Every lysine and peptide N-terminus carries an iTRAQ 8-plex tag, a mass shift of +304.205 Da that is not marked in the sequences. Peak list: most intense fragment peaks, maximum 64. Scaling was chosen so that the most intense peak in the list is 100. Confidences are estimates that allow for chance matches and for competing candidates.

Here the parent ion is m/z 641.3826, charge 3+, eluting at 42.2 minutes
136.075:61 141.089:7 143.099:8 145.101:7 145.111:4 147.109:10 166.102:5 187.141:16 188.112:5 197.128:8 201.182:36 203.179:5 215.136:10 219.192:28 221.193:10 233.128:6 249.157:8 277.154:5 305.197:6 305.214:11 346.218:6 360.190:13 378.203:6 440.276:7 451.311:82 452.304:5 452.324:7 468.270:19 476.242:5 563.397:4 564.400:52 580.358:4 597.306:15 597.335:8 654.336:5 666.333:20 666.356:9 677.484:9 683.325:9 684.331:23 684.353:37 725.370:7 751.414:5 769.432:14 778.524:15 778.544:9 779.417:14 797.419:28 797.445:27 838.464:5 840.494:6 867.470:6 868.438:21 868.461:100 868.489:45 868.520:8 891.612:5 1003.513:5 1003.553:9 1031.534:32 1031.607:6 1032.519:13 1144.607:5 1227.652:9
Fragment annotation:
- 451.311: y1+
- 564.400: y2+
- 677.484: y3+
- 778.524: y4+
- 891.612: y5+
- 468.270: b1+
- 597.306: b2+
- 684.353: b3+
- 797.445: b4+
- 868.461: b5+
- 1031.534: b6+
- 1144.607: b7+
- 666.333: b3-H2O+
- 779.417: b4-H2O+
- 1227.652: b8-H2O+
- 440.276: a1+
- 769.432: a4+
- 187.141: internal-IT-CO
- 197.128: internal-IT-H2O
- 215.136: internal-IT
- 249.157: internal-YI-CO
- 277.154: internal-YI
- 360.190: internal-YIT-H2O
- 378.203: internal-YIT
- 136.075: immonium Y
Interpretation: YESLAYITLLK (prob. 99%)
PTMs: only the fixed ones | Calculated mass: 1921.1386 Da | Precursor error: -6.6 ppm | Cleavages seen: 10 of 10 | Organism: Thermococcus eurythermalis | Measured neutral mass: 1921.126 Da

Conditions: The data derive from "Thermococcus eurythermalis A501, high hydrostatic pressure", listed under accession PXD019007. In terms of species, the sample is from Thermococcus eurythermalis. Recorded for this sample: strain: A501; material: cells; medium: Thermococcales rich medium; genome: CP008887-CP008888. Digest: trypsin. Instrument used: TripleTOF 5600.